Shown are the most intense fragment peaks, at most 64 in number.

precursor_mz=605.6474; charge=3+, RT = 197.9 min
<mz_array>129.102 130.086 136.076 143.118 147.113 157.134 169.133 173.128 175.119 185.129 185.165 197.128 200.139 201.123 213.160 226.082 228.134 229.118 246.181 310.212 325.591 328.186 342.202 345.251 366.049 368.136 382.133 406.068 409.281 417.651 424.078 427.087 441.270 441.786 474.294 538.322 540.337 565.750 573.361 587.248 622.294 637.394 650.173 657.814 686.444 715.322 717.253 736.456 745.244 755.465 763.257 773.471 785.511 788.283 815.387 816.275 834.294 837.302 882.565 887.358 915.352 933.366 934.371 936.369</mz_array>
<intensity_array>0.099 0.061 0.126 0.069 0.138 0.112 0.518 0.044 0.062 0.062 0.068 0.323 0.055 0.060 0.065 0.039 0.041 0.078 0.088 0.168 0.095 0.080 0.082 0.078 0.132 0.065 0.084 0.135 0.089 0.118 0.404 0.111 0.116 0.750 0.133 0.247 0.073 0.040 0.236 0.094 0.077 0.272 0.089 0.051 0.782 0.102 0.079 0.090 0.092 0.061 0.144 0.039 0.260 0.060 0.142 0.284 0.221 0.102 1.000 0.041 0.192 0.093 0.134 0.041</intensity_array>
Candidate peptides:
#1 QNQPEIAVPVLVEVVK + an iron(III) ion in place of three protons (+52.911 Da) (site open) (90%)
Neutral mass: 1813.920 Da
Assignments: 147.11 [y1], 246.18 [y2], 345.25 [y3], 173.13 [y3^2], 474.29 [y4], 573.36 [y5], 686.44 [y6], 785.51 [y7], 882.57 [y8], 441.79 [y8^2], 650.17 [b5], 763.26 [b6], 834.29 [b7], 933.37 [b8], 129.10 [y1-18], 130.09 [y1-17], 226.08 [b2-17], 745.24 [b6-18], 915.35 [b8-18], 157.13 [int(IA-28)], 169.13 [int(VP-28)], 185.13 [int(IA)], 185.17 [int(VL-28)], 197.13 [int(VP)], 201.12 [int(VE-28)], 213.16 [int(VL)], 229.12 [int(VE)], 310.21 [int(PVL)], 328.19 [int(VEV)], 342.20 [int(LVE)], 409.28 [int(VPVL)], 441.27 [int(VLVE)], 538.32 [int(PVLVE)], 637.39 [int(PVLVEV)]

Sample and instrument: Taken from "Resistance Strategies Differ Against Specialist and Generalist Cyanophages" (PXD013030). Sample conditions: organism: Synechococcus; treatment: cyanophage infection. enzyme=trypsin. Which instrument and fragmentation? Q Exactive and HCD.